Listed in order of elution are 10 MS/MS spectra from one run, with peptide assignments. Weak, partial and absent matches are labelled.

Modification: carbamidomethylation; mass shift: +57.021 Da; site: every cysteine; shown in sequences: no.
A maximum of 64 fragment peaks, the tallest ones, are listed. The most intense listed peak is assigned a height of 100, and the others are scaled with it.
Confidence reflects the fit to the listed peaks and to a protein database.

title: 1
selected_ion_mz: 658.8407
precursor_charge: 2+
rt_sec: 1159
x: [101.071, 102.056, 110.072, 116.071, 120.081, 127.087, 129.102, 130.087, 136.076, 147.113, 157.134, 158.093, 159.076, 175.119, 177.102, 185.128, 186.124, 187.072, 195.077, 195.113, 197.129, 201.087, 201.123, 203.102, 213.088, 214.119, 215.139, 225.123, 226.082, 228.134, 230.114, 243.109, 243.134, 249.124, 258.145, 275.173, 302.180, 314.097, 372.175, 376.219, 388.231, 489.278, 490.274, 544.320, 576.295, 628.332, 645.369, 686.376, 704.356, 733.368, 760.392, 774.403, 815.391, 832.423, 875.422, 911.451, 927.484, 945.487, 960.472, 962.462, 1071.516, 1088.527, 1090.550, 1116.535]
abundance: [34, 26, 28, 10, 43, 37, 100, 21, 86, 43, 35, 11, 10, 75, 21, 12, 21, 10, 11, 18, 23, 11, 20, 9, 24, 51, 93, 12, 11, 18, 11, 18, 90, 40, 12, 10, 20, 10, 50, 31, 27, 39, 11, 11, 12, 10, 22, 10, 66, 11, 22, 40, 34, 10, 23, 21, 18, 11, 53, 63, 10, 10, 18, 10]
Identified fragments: 147.11 is y1 +K, 275.17 is y2 +Q, 376.22 is y3 +T, 576.30 is y5 +AE, 704.36 is y7 +GA, 832.42 is y8 +Q, 945.49 is y9 +L, 243.13 is b2 +LE, 372.18 is b3 +E, 129.10 is y1-18, 130.09 is y1-17, 258.15 is y2-17, 815.39 is y8-17, 927.48 is y9-18, 225.12 is b2-18, 215.14 is a2, 101.07 is immonium Q, 102.06 is immonium E
First choice: LEELQGAAETQK
P(correct): 0.99
Intensity explained: 38%; Bond coverage: 8 of 11; From protein: BZIP transcription factor (ptbZIP13, F8WL61); Protein positions: 142-153

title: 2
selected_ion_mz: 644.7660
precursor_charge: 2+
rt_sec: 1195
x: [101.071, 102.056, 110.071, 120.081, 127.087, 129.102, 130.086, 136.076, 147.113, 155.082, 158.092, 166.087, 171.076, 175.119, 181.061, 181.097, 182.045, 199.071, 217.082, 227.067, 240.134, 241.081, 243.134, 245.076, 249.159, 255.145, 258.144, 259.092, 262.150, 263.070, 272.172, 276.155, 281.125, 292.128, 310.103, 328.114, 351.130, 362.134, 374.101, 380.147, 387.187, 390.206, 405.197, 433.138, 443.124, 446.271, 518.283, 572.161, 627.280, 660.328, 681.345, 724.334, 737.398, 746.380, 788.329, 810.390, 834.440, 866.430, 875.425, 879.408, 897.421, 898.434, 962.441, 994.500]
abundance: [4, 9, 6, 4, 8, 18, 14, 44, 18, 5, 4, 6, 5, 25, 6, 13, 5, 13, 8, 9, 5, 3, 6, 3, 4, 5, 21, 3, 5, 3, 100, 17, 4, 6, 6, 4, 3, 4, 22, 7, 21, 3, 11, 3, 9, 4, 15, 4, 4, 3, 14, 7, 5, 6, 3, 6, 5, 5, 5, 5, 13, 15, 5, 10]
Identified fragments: 147.11 is y1 +K, 276.16 is y2 +E, 405.20 is y3 +E, 518.28 is y4 +L, 681.35 is y5 +Y, 810.39 is y6 +E, 897.42 is y7 +S, 245.08 is b2 +ED, 129.10 is y1-18, 130.09 is y1-17, 258.14 is y2-18, 387.19 is y3-18, 879.41 is y7-18, 227.07 is b2-18, 328.11 is b3-64, 374.10 is b3-18, 102.06 is a1, 217.08 is a2, 362.13 is internal SEY-18, 380.15 is internal SEY, 136.08 is immonium Y
First choice: EDM[+15.9949]SEYLEEK
P(correct): 0.99
Intensity explained: 44%; Bond coverage: 8 of 9; From protein: Heat shock protein 90 (Q5DK78); Protein positions: 157-166

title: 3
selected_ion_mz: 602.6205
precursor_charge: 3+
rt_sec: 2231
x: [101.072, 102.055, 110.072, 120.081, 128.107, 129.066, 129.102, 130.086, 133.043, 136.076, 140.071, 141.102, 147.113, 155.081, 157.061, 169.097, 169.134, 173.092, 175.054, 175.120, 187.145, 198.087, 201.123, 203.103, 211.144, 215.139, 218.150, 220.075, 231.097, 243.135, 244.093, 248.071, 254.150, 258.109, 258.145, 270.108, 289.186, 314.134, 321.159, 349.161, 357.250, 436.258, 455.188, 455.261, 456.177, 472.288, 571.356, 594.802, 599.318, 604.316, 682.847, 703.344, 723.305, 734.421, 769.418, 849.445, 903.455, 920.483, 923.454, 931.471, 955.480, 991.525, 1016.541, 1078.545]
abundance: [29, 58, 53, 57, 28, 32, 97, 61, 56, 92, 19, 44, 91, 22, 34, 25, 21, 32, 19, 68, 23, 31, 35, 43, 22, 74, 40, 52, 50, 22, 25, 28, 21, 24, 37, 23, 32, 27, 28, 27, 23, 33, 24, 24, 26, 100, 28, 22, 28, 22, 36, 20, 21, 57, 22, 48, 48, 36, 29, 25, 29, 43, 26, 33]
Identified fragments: 147.11 is y1 +K, 723.31 is y6, 243.14 is b2 +LE, 129.10 is y1-18, 130.09 is y1-17, 258.15 is y2-17, 931.47 is y8-18, 215.14 is a2, 101.07 is immonium Q, 102.06 is immonium E, 110.07 is immonium H, 120.08 is immonium F, 133.04 is immonium C(cam)
First choice: LESFNHELLNSSCQK
P(correct): 0.60
Runners-up: another sequence or form 0.40

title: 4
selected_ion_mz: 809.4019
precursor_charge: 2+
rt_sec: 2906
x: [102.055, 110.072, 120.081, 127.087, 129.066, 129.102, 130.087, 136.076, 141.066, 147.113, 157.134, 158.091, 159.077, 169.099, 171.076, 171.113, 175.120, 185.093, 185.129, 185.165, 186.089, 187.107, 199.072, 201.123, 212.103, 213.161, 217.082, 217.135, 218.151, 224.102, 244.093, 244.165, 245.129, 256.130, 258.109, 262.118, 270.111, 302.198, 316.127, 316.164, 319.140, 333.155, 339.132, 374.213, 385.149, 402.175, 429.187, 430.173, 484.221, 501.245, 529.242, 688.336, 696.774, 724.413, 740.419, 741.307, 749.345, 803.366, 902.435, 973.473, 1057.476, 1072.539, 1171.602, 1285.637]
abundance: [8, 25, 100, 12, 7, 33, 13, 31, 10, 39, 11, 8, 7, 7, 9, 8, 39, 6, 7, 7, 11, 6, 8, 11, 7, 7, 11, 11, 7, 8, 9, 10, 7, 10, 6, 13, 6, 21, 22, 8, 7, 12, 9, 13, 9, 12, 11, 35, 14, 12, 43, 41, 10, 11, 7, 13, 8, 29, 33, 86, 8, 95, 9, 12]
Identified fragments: 175.12 is y1 +R, 374.21 is y4 +AGA, 688.34 is y7 +NAE, 803.37 is y8 +D, 902.44 is y9 +V, 973.47 is y10 +A, 1072.54 is y11 +V, 1171.60 is y12 +V, 1285.64 is y13 +N, 186.09 is b2 +QG, 333.16 is b3 +F, 316.13 is b3-17, 429.19 is b4-18, 430.17 is b4-17, 529.24 is b5-17, 158.09 is a2, 129.07 is internal AG, 171.11 is internal VA, 258.11 is internal EAG, 262.12 is internal FN, 319.14 is internal GFN, 102.06 is immonium E, 120.08 is immonium F
First choice: QGFNVVAVDNAEAGAR
P(correct): 0.99
Intensity explained: 58%; Bond coverage: 10 of 15; From protein: Methyltransferase domain-containing protein (PHATRDRAFT_56585, B7GA15); Protein positions: 88-103

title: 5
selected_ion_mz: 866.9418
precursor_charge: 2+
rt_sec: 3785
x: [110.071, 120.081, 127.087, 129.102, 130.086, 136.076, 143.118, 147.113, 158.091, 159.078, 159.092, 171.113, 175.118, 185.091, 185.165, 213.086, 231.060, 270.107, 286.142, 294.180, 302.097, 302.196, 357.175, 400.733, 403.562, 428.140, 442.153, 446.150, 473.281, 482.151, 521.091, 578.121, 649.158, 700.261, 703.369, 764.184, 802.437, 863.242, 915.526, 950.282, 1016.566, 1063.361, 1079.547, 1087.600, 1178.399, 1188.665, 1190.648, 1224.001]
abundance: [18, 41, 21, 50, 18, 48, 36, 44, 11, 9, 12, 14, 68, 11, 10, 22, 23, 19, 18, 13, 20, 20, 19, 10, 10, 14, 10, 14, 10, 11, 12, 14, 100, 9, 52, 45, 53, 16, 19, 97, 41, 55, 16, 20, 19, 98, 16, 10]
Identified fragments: 175.12 is y1 +R, 473.28 is y4 +GQL, 703.37 is y6 +TE, 802.44 is y7 +V, 915.53 is y8 +L, 1016.57 is y9 +T, 1087.60 is y10 +A, 1188.67 is y11 +T, 231.06 is b2 +DD, 302.10 is b3 +A, 446.15 is b5 +SG, 158.09 is y1-17, 428.14 is b5-18
First choice: DDASGVTATLVTEGQLR
P(correct): 0.99
Intensity explained: 33%; Bond coverage: 11 of 16; From protein: UBC core domain-containing protein (PTTT1_LOCUS35695, A0A8J9T8A7); Protein positions: 21-37

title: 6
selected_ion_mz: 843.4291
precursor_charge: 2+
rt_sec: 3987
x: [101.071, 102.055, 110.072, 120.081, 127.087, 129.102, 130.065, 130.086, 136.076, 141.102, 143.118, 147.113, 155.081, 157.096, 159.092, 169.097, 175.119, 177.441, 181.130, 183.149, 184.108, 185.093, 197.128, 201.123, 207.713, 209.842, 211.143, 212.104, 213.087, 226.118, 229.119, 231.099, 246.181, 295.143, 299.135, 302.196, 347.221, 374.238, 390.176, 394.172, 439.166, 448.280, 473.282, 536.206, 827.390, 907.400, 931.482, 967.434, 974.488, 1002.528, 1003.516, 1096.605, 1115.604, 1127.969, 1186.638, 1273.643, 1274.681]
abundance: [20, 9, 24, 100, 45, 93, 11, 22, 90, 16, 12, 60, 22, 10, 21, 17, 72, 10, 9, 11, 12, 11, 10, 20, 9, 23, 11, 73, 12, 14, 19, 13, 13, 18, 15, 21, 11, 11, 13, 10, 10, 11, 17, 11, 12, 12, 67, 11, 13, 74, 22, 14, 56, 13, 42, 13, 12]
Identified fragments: 175.12 is y1 +R, 473.28 is y4 +GLQ, 931.48 is y8, 1002.53 is y9 +A, 1115.60 is y10 +L, 1186.64 is y11 +A, 155.08 is b2 +GP, 212.10 is b3 +G, 299.14 is b4 +S, 127.09 is a2, 184.11 is a3, 101.07 is immonium Q, 102.06 is immonium E
First choice: GPGSNSALASELEGLQR
P(correct): 0.99
Intensity explained: 37%; Bond coverage: 9 of 16; From protein: Uncharacterized protein (PTTT1_LOCUS38480, A0A8J9T9H6); Protein positions: 177-193

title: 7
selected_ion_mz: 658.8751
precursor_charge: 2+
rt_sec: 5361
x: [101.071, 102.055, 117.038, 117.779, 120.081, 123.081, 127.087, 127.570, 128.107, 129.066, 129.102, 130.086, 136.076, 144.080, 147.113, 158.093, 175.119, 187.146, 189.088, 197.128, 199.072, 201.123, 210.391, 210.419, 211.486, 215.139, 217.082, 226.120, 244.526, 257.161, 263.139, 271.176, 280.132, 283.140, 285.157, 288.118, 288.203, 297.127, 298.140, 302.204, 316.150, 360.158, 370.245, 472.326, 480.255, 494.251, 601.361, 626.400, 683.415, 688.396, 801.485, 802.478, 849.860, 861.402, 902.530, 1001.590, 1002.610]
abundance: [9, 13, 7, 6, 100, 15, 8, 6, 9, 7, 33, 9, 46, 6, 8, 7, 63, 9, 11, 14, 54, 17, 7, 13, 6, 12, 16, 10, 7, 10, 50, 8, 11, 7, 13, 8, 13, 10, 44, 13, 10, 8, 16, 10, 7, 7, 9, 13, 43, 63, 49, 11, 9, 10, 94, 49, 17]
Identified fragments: 175.12 is y1 +R, 288.20 is y2 +L, 472.33 is y4 +AI, 601.36 is y5 +E, 688.40 is y6 +S, 801.49 is y7 +L, 902.53 is y8 +T, 1001.59 is y9 +V, 217.08 is b2 +ES, 316.15 is b3 +V, 158.09 is y1-17, 271.18 is y2-17, 199.07 is b2-18, 298.14 is b3-18, 102.06 is a1, 189.09 is a2, 187.15 is internal TL-28, 197.13 is internal TL-18, 201.12 is internal VT, 215.14 is internal TL, 288.12 is internal SEA
First choice: ESVVTLSEAILR
P(correct): 0.99
Intensity explained: 50%; Bond coverage: 9 of 11; From protein: Ferredoxin--nitrite reductase, chloroplastic (PTTT1_LOCUS13892, A0A8J9SIH4); Protein positions: 204-215

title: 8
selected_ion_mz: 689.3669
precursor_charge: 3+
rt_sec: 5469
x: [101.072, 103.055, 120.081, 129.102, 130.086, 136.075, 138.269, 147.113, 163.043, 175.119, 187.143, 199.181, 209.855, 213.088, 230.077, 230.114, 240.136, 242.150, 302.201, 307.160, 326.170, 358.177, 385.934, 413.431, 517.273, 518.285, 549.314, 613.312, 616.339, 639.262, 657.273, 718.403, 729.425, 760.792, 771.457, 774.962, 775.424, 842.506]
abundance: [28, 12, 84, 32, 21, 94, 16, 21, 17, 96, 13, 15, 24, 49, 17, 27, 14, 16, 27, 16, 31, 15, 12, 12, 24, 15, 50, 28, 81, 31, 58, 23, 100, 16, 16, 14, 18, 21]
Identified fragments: 175.12 is y1 +R, 517.27 is y4 +IND, 616.34 is y5 +V, 729.43 is y6 +I, 842.51 is y7 +L, 213.09 is b2 +DP, 326.17 is b3 +L, 657.27 is b6 +DSE, 639.26 is b6-18, 230.08 is internal ND, 230.11 is internal TQ, 242.15 is internal QL, 101.07 is immonium Q
First choice: DPLDSEPITQQLIVINDR
P(correct): 0.90
Intensity explained: 48%; Bond coverage: 8 of 17; From protein: glutamate synthase (ferredoxin) (GltX, B7GAZ5); Protein positions: 205-222

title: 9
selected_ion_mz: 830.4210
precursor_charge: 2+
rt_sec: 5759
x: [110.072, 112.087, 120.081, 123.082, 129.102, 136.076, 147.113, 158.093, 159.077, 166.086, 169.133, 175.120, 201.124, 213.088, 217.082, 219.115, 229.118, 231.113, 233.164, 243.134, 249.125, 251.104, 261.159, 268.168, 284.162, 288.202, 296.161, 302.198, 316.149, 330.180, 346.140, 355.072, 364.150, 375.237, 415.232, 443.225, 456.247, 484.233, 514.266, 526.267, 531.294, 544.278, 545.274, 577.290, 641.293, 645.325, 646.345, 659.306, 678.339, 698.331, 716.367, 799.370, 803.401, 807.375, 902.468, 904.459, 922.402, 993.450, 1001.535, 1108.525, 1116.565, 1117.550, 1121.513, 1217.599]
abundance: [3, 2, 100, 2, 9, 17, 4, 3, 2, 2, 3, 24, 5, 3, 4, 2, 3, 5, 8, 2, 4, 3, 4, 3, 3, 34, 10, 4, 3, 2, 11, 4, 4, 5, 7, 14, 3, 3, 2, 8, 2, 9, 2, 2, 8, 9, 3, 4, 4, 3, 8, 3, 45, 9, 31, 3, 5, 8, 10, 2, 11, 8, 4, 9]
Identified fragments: 175.12 is y1 +R, 288.20 is y2 +I, 531.29 is y4 +QD, 645.33 is y5 +N, 716.37 is y6 +A, 803.40 is y7 +S, 902.47 is y8 +V, 1001.54 is y9 +V, 1116.57 is y10 +D, 1217.60 is y11 +T, 296.16 is b3 +[-17.0265]-QAL, 443.23 is b4 +F, 544.28 is b5 +T, 659.31 is b6 +D, 158.09 is y1-17, 514.27 is y4-17, 526.27 is b5-18, 641.29 is b6-18, 268.17 is a3, 415.23 is a4, 159.08 is internal SA, 201.12 is internal DI-28, 217.08 is internal TD, 229.12 is internal DI, 231.11 is internal FT-18, 233.16 is internal LF-28, 249.13 is internal FT, 261.16 is internal LF, 316.15 is internal TDV, 346.14 is internal FTD-18, 364.15 is internal FTD, 112.09 is immonium R-17, 120.08 is immonium F
First choice: [-17.0265]-QALFTDVVSANQDIR
P(correct): 0.99
Intensity explained: 75%; Bond coverage: 11 of 14; From protein: Uncharacterized protein (PTTT1_LOCUS30344, A0A8J9X3S9); Protein positions: 93-107

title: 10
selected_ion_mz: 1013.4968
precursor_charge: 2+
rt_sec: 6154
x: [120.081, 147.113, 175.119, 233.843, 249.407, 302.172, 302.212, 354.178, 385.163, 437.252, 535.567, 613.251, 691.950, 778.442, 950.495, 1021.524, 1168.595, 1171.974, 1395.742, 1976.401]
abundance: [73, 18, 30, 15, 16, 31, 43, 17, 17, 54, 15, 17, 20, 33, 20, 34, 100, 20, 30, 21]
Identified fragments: 175.12 is y1 +R, 437.25 is y3 +VY, 778.44 is y6 +LLD, 950.50 is y8 +GD, 1021.52 is y9 +A, 1168.60 is y10 +F, 1395.74 is y12 +NI, 613.25 is b8-18, 120.08 is immonium F
First choice: AGTGGSEANIFAGDLLDVYR
P(correct): 0.90
Intensity explained: 63%; Bond coverage: 7 of 19; From protein: Prokaryotic-type class I peptide chain release factors domain-containing protein (PTTT1_LOCUS13388, A0A8J9S5R7); Protein positions: 117-136

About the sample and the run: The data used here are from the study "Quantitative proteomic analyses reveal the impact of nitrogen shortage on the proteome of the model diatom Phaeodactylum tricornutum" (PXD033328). Origin (species): Phaeodactylum tricornutum. Experimental condition: strain: Pt1 CCMP2561; material: cells; time: 7 days. Enzymatic digestion was performed using trypsin. Mass spectrometer: Q Exactive HF. Fragmentation method: HCD.